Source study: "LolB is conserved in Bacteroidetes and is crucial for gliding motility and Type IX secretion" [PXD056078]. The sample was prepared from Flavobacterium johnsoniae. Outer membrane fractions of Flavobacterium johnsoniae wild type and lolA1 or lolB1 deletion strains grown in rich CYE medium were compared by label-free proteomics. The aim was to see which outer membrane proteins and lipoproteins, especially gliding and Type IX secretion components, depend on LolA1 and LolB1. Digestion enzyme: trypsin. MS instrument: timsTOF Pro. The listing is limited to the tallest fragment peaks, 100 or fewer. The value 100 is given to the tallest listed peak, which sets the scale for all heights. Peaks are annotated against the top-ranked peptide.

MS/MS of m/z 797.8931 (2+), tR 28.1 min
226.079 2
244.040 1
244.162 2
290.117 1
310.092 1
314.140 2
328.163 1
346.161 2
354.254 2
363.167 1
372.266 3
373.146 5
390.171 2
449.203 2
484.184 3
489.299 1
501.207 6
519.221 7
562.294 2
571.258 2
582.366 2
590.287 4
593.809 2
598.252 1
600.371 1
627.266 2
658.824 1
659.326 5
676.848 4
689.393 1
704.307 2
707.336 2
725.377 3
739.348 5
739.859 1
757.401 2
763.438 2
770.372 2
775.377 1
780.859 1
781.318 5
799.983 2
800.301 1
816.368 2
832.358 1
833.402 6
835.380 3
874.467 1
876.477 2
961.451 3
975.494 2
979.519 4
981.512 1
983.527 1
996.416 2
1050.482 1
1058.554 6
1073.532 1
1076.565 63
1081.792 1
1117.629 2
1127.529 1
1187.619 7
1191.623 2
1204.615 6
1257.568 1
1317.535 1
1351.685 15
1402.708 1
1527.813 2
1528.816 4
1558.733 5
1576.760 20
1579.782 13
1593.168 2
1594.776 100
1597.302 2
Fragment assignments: {"226.079": "b2-H2O", "244.162": "y2", "363.167": "a3", "372.266": "y3", "373.146": "b3-H2O", "501.207": "b4-H2O", "519.221": "b4", "582.366": "y5-H2O", "590.287": "int PSEYL", "593.809": "y10-H2O^2", "598.252": "b5-H2O", "600.371": "y5", "763.438": "y6", "832.358": "b7", "874.467": "y7-H2O", "979.519": "y8", "1058.554": "y9-H2O", "1076.565": "y9", "1204.615": "y10", "1351.685": "y11", "1594.776": "parent"}
Ranked matches:
1. ENFQPSEYLDKPK | 0.99
Elemental formula: C72H107N17O24
Calculated monoisotopic mass: 1593.7675 Da
Precursor mass error: +2.6 ppm
Protein match: Luciferase-like monooxygenase (SAMN05444388_1133, A0A1M5U4S3)
Protein positions: 206-218
Protein's organism: Flavobacterium johnsoniae
Order not fixed by the main ion series: E1-N2, S6-E7, L9-D10, P12-K13